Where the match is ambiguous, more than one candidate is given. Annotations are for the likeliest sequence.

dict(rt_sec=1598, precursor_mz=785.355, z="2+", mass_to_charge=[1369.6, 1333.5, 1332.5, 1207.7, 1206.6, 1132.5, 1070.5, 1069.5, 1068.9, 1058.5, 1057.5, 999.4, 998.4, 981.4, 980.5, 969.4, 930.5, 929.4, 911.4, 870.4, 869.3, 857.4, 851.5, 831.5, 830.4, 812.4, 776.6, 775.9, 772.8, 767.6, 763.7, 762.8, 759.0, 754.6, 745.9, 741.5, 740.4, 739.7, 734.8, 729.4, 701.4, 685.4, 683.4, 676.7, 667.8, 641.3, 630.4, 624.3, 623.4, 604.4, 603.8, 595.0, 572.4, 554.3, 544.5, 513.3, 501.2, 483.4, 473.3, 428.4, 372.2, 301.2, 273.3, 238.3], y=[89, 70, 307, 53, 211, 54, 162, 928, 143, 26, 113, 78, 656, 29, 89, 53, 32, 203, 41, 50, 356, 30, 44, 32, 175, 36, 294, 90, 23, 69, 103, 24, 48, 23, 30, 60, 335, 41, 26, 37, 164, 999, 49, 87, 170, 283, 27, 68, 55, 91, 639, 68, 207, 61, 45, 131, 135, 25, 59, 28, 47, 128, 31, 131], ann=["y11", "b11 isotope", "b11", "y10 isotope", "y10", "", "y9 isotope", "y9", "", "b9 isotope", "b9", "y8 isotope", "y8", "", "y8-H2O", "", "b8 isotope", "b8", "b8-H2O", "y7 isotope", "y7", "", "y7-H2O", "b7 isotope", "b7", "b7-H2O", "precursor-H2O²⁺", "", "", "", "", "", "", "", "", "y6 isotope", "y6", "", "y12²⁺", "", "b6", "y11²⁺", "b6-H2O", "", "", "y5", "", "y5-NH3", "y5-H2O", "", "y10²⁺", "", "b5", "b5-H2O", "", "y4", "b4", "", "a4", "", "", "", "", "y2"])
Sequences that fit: {"TVYHAEEVQC(cam)DGR(+6)": "99%"}
Modified residues: carbamidomethylation on C10 and a heavy SILAC label on R13
Elemental formula: C58[13C]6H98N20O24S
Theoretical neutral mass: 1568.6985 Da
Intensity explained: 83%
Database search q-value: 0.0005
Organism: Mus musculus
Neutral mass: 1568.695 Da
Residues the ladder does not order: C10-D11, G12-R13

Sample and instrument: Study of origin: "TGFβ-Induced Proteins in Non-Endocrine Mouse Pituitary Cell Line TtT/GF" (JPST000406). Source species: Mus musculus. Conditions of this sample: strain: TtT/GF; material: cultured cells; silac mix: vehicle (light) and TGFβ (heavy); fraction: fraction 5. Digested with trypsin. Instrument of acquisition: LTQ Orbitrap. Fragment tolerance: 0.5 m/z.